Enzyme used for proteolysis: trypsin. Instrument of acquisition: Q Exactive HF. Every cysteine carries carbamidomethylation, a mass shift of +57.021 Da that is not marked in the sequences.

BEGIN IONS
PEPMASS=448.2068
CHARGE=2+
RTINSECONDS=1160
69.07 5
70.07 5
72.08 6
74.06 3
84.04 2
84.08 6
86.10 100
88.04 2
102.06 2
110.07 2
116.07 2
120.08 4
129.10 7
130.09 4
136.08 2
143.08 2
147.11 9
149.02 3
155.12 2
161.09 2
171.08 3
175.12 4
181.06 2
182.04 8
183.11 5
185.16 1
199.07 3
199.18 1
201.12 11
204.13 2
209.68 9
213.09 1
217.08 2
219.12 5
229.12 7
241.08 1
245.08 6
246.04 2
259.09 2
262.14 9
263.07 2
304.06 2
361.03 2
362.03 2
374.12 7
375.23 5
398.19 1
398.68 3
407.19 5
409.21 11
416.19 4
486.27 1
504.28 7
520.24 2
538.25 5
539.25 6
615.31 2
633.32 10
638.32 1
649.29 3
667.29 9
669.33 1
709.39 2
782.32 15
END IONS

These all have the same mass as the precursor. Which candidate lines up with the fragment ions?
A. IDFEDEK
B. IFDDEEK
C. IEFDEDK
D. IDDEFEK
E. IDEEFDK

Chosen: E (IDEEFDK).

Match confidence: very high
Peak assignments:
147.11  y1
262.14  y2
409.21  y3
538.25  y4
667.29  y5
782.32  y6
229.12  b2
129.10  y1-H2O
130.09  y1-NH3
520.24  y4-H2O
649.29  y5-H2O
201.12  a2
217.08  int(DE-CO)
241.08  int(EE-H2O)
245.08  int(DE)
259.09  int(EE)
374.12  int(DEE)
84.04  E-H2O immonium
84.08  K-NH3 immonium
86.10  L/I immonium
88.04  D immonium
102.06  E immonium
120.08  F immonium